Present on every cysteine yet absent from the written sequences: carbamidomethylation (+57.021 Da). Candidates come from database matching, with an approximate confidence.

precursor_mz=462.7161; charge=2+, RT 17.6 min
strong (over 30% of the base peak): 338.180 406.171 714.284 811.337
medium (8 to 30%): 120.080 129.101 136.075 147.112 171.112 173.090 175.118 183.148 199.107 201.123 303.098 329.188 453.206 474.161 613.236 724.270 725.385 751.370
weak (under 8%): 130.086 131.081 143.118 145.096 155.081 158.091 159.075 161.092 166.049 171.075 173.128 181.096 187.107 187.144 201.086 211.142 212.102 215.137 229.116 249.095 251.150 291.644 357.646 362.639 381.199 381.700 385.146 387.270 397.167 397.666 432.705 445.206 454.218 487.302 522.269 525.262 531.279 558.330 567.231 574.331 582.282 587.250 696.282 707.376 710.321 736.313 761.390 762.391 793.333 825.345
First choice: LPTCDYR (99%)
Mods: only the fixed ones
Molecular formula: C39H61N11O13S
Calculated monoisotopic mass: 923.4171 Da
Precursor error: +0.6 ppm
Bonds covered: 6 of 6
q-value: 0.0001
Protein: ZP domain-containing protein (cutl-2, O18213)
Location: 149-155
Organism: Caenorhabditis elegans
Neutral mass: 923.418 Da
Order taken from the database: none
Peaks accounted for: y(6)++ 406.171 | y(5) 714.284 | y(2) 338.180 | y(6) 811.337 | y(4) 613.236 | internal PTCD 474.161 | y(1) 175.118 | imm. Y 136.075 | a(2) 183.148 | internal PT-CO 171.112 | internal PT 199.107 | y(3) 453.206 | b(2) 211.142 | y(5)++ 357.646 | b(5) 587.250 | y(6)-H2O++ 397.167 | y(1)-NH3 158.091 | internal PT-H2O 181.096

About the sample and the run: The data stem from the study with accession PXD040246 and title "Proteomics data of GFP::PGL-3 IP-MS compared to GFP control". This sample is of Caenorhabditis elegans origin. Sample details: material: embryos; treatment: heat stress (26 °C); extract: GFP-Trap immunoprecipitation. Digestion: trypsin. How were the spectra acquired? On Orbitrap Exploris 480, using HCD.